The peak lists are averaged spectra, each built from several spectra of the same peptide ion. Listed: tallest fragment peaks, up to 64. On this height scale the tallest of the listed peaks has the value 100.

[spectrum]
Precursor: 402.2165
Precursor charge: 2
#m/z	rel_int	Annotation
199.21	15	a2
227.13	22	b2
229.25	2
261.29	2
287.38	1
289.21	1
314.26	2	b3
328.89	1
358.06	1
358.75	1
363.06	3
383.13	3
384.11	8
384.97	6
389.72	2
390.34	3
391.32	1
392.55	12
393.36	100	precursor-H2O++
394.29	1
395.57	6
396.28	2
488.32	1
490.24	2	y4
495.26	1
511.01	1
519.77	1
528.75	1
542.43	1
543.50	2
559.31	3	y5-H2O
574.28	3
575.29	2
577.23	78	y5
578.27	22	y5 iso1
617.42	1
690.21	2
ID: LISDNNK
Match confidence: high, 90%
Mods: none | Monoisotopic mass: 802.4185 Da | Bonds covered: 2 of 6 | Residues whose order the peaks leave open: D4-K7

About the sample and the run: Sample organism: Plasmodium falciparum. Acquired with CID fragmentation. Fragment masses are of low resolution, good to about 0.5 m/z.